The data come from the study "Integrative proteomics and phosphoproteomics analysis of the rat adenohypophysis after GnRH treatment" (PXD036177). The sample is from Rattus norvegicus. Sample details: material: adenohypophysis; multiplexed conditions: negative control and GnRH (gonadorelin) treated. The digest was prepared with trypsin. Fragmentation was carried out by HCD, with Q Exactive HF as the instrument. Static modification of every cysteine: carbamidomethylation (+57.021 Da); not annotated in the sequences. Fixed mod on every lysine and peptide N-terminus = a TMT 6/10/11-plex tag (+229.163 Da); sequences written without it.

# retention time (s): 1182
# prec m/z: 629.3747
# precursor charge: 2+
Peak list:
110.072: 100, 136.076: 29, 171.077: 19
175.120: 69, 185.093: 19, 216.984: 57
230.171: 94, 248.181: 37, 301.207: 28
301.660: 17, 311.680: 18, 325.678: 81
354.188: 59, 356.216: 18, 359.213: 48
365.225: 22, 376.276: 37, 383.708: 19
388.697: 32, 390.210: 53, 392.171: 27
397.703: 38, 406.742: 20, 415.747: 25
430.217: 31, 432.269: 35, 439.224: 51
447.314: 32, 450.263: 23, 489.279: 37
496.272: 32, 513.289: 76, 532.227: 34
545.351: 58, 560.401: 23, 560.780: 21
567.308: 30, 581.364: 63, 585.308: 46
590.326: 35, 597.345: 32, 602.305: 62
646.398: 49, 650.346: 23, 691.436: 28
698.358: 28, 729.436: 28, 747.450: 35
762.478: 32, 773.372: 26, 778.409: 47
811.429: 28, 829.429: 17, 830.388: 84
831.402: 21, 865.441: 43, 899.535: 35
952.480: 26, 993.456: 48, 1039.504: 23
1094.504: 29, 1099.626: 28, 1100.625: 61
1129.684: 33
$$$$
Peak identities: Imm-H = 110.072, tag ion = 230.171, b1 = 359.213, y1 = 376.276, y2 = 447.314, y6(2+) = 450.263, b2 = 496.272, y3 = 560.401, b3 = 567.308, y4 = 691.436, b4 = 698.358, y5 = 762.478, b5 = 811.429, y6 = 899.535
Top hit: EHAMLAK
ID confidence: 99%
Other contenders: none found
Elemental formula: C50[13C]8H98N12[15N]2O14S
Calculated mass: 1256.7317 Da
Explained intensity: 23%
Cleavages seen: 6 of 6